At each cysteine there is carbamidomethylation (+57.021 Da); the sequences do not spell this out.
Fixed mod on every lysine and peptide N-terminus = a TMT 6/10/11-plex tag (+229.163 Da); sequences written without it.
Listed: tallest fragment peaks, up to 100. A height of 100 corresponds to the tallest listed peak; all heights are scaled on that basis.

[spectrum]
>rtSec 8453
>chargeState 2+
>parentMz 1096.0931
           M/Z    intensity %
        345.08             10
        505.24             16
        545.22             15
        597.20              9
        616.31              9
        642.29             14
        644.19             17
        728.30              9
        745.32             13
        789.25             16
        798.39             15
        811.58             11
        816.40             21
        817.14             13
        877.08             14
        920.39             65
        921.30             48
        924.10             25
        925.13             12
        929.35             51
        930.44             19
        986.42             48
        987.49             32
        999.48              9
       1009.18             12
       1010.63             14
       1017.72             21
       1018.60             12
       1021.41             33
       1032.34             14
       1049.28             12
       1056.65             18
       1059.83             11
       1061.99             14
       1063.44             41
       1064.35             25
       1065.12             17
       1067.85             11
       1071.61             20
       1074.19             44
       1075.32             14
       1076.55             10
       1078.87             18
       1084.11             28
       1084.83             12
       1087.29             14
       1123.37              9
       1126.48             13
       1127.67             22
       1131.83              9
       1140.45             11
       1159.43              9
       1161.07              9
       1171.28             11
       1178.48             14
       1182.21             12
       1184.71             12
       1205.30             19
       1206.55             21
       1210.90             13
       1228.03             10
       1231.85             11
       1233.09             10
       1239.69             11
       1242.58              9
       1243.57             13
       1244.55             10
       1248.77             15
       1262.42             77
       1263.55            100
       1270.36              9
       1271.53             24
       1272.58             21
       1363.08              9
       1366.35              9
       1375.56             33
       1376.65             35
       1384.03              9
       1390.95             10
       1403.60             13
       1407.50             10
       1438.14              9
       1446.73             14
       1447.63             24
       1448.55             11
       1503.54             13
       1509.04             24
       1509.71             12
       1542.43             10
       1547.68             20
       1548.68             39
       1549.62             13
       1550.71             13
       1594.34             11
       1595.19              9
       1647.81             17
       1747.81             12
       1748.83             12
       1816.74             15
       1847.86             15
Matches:
1) DVTVTAIGIGDMFHEK [99%]
Mods: only the fixed ones; Precursor error: -2.0 ppm; Explained intensity: 38%; Bond coverage: 12 of 15; Source protein: Collagen alpha-2(VI) chain (COL6A2, P12110); Position in protein: 751-766; Precursor neutral mass: 2190.172 Da; Order not shown by the fragments: I9-D11, E15-K16
Peak identities:
mz,ion
505.24,y2
642.29,y3
789.25,y4
920.39,y5
1262.42,y9
1375.56,y10
1446.73,y11
1547.68,y12
1747.81,y14
924.10,y15++
345.08,b1
545.22,b3
644.19,b4
745.32,b5
816.40,b6
929.35,b7
986.42,b8
1271.53,b11
798.39,b6-H2O
616.31,a4
1243.57,a11
921.30,y5 isotope
930.44,b7 isotope
987.49,b8 isotope
1272.58,b11 isotope
1376.65,y10 isotope
1748.83,y14 isotope

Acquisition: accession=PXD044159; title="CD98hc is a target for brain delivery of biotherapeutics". The sample is from Homo sapiens. Digestion was done with trypsin. Spectra were acquired by CID fragmentation; the instrument was Orbitrap Fusion. Fragment tolerance: 0.5 m/z.